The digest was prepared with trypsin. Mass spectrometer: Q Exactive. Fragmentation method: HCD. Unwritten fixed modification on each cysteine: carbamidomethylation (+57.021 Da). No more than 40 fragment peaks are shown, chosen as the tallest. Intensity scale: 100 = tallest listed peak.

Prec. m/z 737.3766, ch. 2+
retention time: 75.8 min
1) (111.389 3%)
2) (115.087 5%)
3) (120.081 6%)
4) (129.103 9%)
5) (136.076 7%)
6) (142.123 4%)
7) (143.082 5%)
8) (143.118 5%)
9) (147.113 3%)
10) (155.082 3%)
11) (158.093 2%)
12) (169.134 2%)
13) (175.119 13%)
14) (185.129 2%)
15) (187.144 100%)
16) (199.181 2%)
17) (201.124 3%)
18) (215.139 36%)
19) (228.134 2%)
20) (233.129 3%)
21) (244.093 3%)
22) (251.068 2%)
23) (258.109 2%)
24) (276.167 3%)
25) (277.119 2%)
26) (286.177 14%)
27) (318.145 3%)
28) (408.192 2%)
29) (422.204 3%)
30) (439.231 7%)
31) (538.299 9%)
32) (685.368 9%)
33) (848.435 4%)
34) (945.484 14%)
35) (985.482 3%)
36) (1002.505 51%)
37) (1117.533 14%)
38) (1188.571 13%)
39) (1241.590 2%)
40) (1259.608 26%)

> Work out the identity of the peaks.
175.119	y1+ +R
276.167	y2+ +T
439.231	y3+ +Y
538.299	y4+ +V
685.368	y5+ +F
848.435	y6+ +Y
945.484	y7+ +P
1002.505	y8+ +G
1117.533	y9+ +D
1188.571	y10+ +A
1259.608	y11+ +A
215.139	b2+ +TI
286.177	b3+ +A
158.093	y1-NH3+
422.204	y3-NH3+
985.482	y8-NH3+
1241.590	y11-H2O+
187.144	a2+
115.087	internal-AA-CO
143.082	internal-AA
155.082	internal-GP
185.129	internal-IA
244.093	internal-ADG
258.109	internal-AAD
318.145	internal-GPY
408.192	internal-PYF
120.081	imm. F
136.076	imm. Y

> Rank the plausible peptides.
TIAADGPYFVYTR, very strong

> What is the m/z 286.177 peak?
Ion b3+ is the peak at m/z 286.177: the first 3 residues (TIA), charge 1+.